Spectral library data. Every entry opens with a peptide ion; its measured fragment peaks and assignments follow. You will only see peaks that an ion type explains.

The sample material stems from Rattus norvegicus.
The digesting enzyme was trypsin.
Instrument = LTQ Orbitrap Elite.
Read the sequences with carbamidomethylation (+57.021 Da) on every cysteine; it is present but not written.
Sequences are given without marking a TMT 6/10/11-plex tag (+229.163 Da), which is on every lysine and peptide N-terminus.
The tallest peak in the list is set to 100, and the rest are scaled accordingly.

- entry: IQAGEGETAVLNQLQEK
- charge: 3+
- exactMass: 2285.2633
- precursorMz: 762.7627
|m/e|Intensity|assignment|
|---|---|---|
|230.170|100|tag ion|
|343.256|17|b1|
|376.276|94|y1|
|505.319|38|y2|
|542.354|19|b3|
|615.371|11|y3-H2O|
|633.377|54|y3|
|728.414|25|b5|
|746.460|41|y4|
|785.447|17|b6|
|914.494|17|b7|
|988.579|18|y6|
|1015.543|16|b8|
|1086.585|31|b9|
|1101.657|9|y7|
|1185.657|28|b10|
Certainty: very high, 99%

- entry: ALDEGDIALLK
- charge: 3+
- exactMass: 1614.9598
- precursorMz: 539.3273
|m/e|Intensity|assignment|
|---|---|---|
|102.055|5|imm(E)|
|157.134|7|internal IA-CO|
|185.128|4|internal IA|
|230.170|25|tag ion|
|301.208|7|b1|
|376.276|65|y1|
|414.292|9|b2|
|471.352|3|y2-H2O|
|489.360|62|y2|
|529.319|15|b3|
|602.444|18|y3|
|658.366|4|b4|
|673.481|13|y4|
|830.409|100|b6|
|943.494|9|b7|
|1014.530|14|b8|
Certainty: very high, 99%